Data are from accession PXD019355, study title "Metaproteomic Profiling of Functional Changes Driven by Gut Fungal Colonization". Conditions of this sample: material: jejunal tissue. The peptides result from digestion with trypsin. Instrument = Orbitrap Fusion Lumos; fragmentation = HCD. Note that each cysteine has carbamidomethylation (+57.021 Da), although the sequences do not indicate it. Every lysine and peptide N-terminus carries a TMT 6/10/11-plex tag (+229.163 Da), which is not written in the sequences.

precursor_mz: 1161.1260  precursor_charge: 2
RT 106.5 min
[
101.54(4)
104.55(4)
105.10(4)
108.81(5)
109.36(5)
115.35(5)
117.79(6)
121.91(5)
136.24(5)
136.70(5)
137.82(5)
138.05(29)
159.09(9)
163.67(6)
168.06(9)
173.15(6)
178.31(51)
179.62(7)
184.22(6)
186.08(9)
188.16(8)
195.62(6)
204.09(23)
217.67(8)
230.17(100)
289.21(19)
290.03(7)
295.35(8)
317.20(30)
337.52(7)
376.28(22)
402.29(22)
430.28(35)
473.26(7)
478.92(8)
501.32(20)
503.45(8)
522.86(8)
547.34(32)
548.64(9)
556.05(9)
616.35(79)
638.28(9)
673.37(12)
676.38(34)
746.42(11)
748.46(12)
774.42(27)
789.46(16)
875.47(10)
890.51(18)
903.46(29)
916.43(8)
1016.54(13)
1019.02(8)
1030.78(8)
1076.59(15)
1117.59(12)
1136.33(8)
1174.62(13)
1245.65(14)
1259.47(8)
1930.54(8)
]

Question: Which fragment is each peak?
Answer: y1 (376.28); y3 (547.34); y4 (676.38); y5 (789.46); y6 (890.51); y7 (1076.59); b1 (317.20); b2 (430.28); b3 (501.32); b4 (616.35); b5 (673.37); b6 (774.42); b7 (903.46); b8 (1016.54); b9 (1117.59); b10 (1174.62); b11 (1245.65); a1 (289.21); a2 (402.29); a6 (746.42); a7 (875.47); imm(W) (159.09); tag ion (230.17)

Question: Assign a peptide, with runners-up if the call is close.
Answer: SLADGTELTGAWTIEGNK
Est. probability: 99%

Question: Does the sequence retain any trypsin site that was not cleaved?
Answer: No, none.

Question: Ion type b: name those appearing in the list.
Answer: b1, b2, b3, b4, b5, b6, b7, b8, b9, b10 and b11.

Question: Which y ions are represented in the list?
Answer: y1, y3, y4, y5, y6 and y7.